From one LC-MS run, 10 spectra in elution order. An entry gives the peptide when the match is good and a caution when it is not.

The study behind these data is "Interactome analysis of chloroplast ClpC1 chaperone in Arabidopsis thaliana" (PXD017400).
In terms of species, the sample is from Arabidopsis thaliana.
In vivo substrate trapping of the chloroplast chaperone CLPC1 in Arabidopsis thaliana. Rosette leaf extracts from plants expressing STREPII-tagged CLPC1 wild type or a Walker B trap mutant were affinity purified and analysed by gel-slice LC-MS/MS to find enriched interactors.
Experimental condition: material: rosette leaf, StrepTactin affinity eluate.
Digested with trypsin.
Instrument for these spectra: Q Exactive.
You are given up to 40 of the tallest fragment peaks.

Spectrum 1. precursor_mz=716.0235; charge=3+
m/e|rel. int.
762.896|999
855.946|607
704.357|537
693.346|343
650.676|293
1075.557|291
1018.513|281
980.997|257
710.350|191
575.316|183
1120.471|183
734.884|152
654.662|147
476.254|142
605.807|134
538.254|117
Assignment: ANSYSVHGAALGEK[+57.0215]EVEATR (very low, 20%); alternatively ANSYSVHGAALGE[+57.0215]KEVEATR (very low, 10%); alternatively ANSYSVH[+57.0215]GAALGEKEVEATR (very low, 5%); alternatively other (medium, 65%)
Assigned peaks under the best match:
- 476.25: y4
- 575.32: y5
- 704.36: y6
- 710.35: precursor-NH3^3
- 762.90: y14^2
- 855.95: y16^2
- 981.00: y18^2
- 1018.51: y8
- 1075.56: y9

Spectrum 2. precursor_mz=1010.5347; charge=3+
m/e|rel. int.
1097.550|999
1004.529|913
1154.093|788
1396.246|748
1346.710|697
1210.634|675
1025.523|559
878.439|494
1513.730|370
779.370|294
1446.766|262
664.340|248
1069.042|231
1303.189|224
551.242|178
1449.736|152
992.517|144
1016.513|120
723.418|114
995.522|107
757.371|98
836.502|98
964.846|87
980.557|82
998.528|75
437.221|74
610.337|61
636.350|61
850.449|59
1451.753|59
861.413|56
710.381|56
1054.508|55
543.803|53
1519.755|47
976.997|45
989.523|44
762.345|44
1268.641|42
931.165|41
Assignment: HTVSK[+57.0215]LIGSPPGYVGYTEGGQLTEAVRR (low, 40%); alternatively other (low, 60%)
Assigned peaks:
- 543.80: y10^2
- 610.34: b5
- 723.42: b6
- 836.50: b7
- 931.17: y26^3
- 964.85: y27^3
- 977.00: y18^2
- 980.56: b9
- 1004.53: precursor-H2O^3
- 1016.51: y19-H2O^2
- 1025.52: y19^2
- 1069.04: y20^2
- 1097.55: y21^2
- 1154.09: y22^2
- 1210.63: y23^2
- 1303.19: y24^2
- 1346.71: y25^2
- 1396.25: y26^2
- 1446.77: y27^2
- 1519.76: y14-NH3

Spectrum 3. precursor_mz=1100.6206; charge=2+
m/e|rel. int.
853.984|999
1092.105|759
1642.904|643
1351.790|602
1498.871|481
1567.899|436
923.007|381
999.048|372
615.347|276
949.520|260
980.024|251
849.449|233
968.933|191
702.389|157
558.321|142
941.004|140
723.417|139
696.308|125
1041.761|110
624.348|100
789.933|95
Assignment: LKNPNRPIASFIFSGPTGVGK (fairly high, 90%)
Chemical formula: C101H162N28O27
Mass error: +4.6 ppm
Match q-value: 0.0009
Assigned peaks:
- 558.32: y6
- 615.35: y7
- 702.39: y8
- 723.42: b6
- 849.45: y9
- 923.01: y18^2
- 941.00: b18-NH3^2
- 949.52: b18^2
- 980.02: y19^2
- 999.05: b19^2
- 1092.11: precursor-NH3^2
- 1351.79: b12
- 1498.87: b13
- 1567.90: b14-H2O
- 1642.90: b15

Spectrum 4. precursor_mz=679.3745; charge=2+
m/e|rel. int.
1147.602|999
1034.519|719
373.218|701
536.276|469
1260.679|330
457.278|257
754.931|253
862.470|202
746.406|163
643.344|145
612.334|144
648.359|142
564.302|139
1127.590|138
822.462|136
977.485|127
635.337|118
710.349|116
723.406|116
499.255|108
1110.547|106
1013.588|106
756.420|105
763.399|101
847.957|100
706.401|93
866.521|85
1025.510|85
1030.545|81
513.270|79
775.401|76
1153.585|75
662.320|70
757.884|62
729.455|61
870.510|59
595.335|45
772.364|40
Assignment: PLLGDVQVYPEK (high, 99%)
Chemical formula: C63H100N14O19
Mass error: +4.1 ppm
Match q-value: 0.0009
Assigned peaks:
- 536.28: y4
- 595.34: b6
- 635.34: y5
- 723.41: b7
- 763.40: y6
- 822.46: b8
- 862.47: y7
- 977.49: y8
- 1034.52: y9
- 1147.60: y10
- 1260.68: y11

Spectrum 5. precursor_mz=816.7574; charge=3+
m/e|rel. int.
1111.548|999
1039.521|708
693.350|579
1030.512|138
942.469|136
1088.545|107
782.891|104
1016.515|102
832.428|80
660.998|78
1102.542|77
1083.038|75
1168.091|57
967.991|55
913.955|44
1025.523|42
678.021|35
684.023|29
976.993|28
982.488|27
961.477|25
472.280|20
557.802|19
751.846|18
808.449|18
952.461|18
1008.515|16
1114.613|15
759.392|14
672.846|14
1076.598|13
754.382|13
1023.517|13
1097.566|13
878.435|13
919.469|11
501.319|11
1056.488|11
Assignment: LIGSPPGYVGYTEGGQLT[+27.9949]EAVRR (medium, 75%); alternatively other (very low, 25%)
Assigned peaks:
- 557.80: y10^2
- 672.85: y12^2
- 754.38: y13^2
- 782.89: y14^2
- 832.43: y15^2
- 913.96: y16^2
- 942.47: y17^2
- 982.49: y18-NH3^2
- 1030.51: y19-H2O^2
- 1039.52: y19^2
- 1083.04: y20^2
- 1097.57: y10-NH3
- 1102.54: y21-H2O^2
- 1111.55: y21^2
- 1168.09: y22^2

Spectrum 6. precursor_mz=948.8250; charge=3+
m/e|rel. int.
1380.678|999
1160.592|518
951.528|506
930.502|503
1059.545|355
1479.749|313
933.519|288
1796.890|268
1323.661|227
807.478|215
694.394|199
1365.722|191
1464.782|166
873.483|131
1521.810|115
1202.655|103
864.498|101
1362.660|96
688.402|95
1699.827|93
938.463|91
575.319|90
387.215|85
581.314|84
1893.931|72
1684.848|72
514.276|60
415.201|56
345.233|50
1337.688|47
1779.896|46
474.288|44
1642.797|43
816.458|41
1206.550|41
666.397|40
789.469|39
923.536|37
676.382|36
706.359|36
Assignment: HTVSK[+27.9949]LIGSPPGYVGYTEGGQLTEAVR (fairly high, 85%); alternatively other (very low, 15%)
Chemical formula: C126H198N34O41
Mass error: +2.7 ppm
Assigned peaks:
- 415.20: internal PPGY
- 575.32: y5
- 581.31: b5
- 666.40: a6
- 676.38: b6-H2O
- 688.40: y6
- 694.39: b6
- 789.47: b7-H2O
- 807.48: b7
- 816.46: y7
- 864.50: b8
- 873.48: y8
- 923.54: a9
- 930.50: y9
- 933.52: b9-H2O
- 938.46: y18-H2O^2
- 951.53: b9
- 1059.55: y10
- 1160.59: y11
- 1202.66: b12
- 1323.66: y12
- 1362.66: y13-H2O
- 1365.72: b13
- 1380.68: y13
- 1464.78: b14
- 1479.75: y14
- 1521.81: b15
- 1642.80: y15
- 1684.85: b16
- 1699.83: y16
- 1796.89: y17
- 1893.93: y18

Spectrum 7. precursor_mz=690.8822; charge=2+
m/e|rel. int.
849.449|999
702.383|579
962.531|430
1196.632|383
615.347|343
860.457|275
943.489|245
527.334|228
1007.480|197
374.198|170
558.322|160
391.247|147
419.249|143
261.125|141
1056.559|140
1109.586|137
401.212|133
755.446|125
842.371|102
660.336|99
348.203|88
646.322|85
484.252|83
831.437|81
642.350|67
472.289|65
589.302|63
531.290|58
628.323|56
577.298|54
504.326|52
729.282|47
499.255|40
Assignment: IASFIFSGPTGVGK (high, 99%)
Chemical formula: C65H101N15O18
Mass error: +3.6 ppm
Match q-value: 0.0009
Assigned peaks:
- 401.21: b4-H2O
- 558.32: y6
- 615.35: y7
- 702.38: y8
- 831.44: y9-H2O
- 849.45: y9
- 962.53: y10
- 1109.59: y11
- 1196.63: y12

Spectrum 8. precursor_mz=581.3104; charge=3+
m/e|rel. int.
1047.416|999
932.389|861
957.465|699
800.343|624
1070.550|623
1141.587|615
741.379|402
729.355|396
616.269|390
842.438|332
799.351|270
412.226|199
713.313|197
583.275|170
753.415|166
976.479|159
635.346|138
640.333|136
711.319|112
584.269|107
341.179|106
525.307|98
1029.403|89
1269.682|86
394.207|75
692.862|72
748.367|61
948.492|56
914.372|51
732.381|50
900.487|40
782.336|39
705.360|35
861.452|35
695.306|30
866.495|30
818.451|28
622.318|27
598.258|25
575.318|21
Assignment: FLPDKAIDLID[-18.0106]EAGSR (low, 50%); alternatively FLPDKAIDLIDE[-18.0106]AGSR (very low, 20%); alternatively FLPDKAIDLIDEAGS[-18.0106]R (very low, 15%); alternatively other (very low, 15%)
Assigned peaks under the best match:
- 525.31: internal PDKAI
- 598.26: y6-H2O
- 616.27: y6
- 635.35: y12^2
- 640.33: internal PDKAID
- 692.86: y13^2
- 729.36: y7
- 732.38: b14-NH3^2
- 741.38: y14^2
- 842.44: y8
- 900.49: b8
- 957.47: y9
- 1070.55: y10
- 1141.59: y11
- 1269.68: y12

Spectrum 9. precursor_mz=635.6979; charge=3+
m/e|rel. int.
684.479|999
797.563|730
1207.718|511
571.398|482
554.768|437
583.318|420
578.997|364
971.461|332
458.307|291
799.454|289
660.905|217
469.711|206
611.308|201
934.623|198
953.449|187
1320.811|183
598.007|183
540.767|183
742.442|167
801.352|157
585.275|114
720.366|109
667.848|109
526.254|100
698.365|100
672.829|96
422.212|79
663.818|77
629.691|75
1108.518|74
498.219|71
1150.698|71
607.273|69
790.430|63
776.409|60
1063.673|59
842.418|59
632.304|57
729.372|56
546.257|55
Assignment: LGHNYIGSEHLLLGLLR (high, 99%)
Chemical formula: C87H141N25O23
Mass error: +4.5 ppm
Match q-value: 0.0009
Assigned peaks:
- 422.21: b4
- 458.31: y4
- 546.26: b10-NH3^2
- 554.77: b10^2
- 571.40: y5
- 579.00: y15^3
- 585.28: b5
- 611.31: b11^2
- 629.69: precursor-H2O^3
- 660.91: y12^2
- 667.85: b12^2
- 684.48: y6
- 698.37: b6
- 742.44: y13^2
- 797.56: y7
- 799.45: y14^2
- 842.42: b8
- 934.62: y8
- 953.45: b9-H2O
- 971.46: b9
- 1063.67: y9
- 1108.52: b10
- 1150.70: y10
- 1207.72: y11
- 1320.81: y12

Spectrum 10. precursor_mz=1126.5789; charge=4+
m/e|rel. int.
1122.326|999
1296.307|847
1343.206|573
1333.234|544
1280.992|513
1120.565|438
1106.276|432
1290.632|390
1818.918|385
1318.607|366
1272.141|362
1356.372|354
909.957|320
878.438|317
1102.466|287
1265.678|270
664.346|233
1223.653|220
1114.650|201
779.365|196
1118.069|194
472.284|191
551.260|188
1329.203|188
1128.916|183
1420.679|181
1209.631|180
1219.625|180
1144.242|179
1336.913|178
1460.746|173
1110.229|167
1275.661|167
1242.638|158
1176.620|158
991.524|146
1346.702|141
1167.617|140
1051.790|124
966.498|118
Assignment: LGEHNIDVLEGNEQFINAAKIIT[+27.9949]HPNFNGNTLDNDIMLIK (very low, 30%); alternatively other (medium, 70%)
Assigned peaks:
- 551.26: b5
- 664.35: b6
- 779.37: b7
- 878.44: b8
- 909.96: y16^2
- 991.52: b9
- 1051.79: y37^4
- 1110.23: b30^3
- 1120.57: b10
- 1122.33: precursor-NH3^4
- 1296.31: b35^3
- 1343.21: b24^2
- 1346.70: y12
- 1356.37: y36^3
- 1420.68: b13
- 1460.75: y13
- 1818.92: y16